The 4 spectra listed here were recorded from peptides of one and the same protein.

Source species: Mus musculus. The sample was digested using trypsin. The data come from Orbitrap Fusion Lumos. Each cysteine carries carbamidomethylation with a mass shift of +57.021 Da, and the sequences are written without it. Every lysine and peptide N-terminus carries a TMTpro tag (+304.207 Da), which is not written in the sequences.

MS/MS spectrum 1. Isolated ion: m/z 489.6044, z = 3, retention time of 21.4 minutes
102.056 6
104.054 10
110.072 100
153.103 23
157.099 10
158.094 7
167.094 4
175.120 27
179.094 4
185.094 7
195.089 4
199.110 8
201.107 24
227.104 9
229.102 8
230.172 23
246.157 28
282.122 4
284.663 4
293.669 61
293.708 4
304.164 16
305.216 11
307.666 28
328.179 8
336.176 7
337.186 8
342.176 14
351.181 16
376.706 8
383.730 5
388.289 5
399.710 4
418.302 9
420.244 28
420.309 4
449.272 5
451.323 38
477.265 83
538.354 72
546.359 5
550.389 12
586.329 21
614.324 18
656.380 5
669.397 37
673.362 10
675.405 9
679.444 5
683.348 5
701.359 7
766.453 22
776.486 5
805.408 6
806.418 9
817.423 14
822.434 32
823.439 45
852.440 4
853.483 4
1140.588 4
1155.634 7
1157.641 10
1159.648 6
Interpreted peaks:
ion	m/z
y1	451.323
y2	538.354
y3	669.397
y4	766.453
y4++	383.730
y5	853.483
b1	420.244
b2	477.265
b3	614.324
b3++	307.666
b4	701.359
b4++	351.181
b5++	399.710
b4-H2O	683.348
b4-H2O++	342.176
a2	449.272
a3	586.329
a4	673.362
int. SP-CO	157.099
int. GH-CO	167.094
int. SP	185.094
int. GH	195.089
int. PM-CO	201.107
int. PM	229.102
int. GHS	282.122
M immonium	104.054
H immonium	110.072
cleaved tag	305.216
Hits:
- DGHSPMSK - 99%

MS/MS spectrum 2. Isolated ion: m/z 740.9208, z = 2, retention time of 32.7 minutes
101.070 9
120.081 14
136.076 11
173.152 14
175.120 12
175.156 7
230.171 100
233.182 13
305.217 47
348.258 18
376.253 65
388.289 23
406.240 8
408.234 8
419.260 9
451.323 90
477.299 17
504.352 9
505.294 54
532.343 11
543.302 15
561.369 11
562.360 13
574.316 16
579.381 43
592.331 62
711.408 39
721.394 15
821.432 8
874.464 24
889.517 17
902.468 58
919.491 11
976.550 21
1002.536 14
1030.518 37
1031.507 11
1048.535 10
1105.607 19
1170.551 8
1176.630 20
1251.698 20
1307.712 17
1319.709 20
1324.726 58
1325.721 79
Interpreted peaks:
ion	m/z
y1	451.323
y2	579.381
y4	889.517
y5	976.550
y6	1105.607
b1	376.253
b2	505.294
b3	592.331
b5	902.468
b6	1030.518
y2-H2O	561.369
y2-NH3	562.360
b3-H2O	574.316
b4-H2O	721.394
a1	348.258
a2	477.299
a5	874.464
Q immonium	101.070
F immonium	120.081
Y immonium	136.076
cleaved tag	305.217
Hits:
- AESFYQK - 98%

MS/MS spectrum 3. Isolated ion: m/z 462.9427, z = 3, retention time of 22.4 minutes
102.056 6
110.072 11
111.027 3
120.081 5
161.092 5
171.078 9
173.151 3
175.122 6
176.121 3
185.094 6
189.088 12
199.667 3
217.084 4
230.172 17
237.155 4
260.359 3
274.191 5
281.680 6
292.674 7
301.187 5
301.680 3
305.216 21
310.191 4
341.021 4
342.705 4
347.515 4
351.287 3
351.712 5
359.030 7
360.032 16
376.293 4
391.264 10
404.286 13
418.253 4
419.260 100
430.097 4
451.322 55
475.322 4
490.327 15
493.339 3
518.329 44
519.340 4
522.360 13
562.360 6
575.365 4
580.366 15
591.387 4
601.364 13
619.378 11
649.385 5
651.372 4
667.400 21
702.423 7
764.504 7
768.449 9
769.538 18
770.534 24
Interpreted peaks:
ion	m/z
y1	451.322
y2	580.366
y3	667.400
y4	768.449
b1	419.260
b2	518.329
b3	619.378
y2-H2O	562.360
y2-H2O++	281.680
y3-H2O	649.385
b3-H2O	601.364
a1	391.264
a3	591.387
int. TS-CO	161.092
int. TS-H2O	171.078
int. TS	189.088
int. SE	217.084
E immonium	102.056
cleaved tag	305.216
Hits:
- NVTTSEK - 99%

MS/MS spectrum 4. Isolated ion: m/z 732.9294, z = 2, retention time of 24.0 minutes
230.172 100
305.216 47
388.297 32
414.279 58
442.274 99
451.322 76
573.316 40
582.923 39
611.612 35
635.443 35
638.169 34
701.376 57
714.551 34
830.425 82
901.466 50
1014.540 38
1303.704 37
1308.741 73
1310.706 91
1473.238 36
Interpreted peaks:
ion	m/z
y1	451.322
y3	635.443
b1	442.274
b2	573.316
b3	701.376
b4	830.425
b5	901.466
b6	1014.540
a1	414.279
cleaved tag	305.216
Hits:
- HMQEALK - 99%

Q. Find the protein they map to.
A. Microtubule-associated protein 1A (Map1a, Q9QYR6).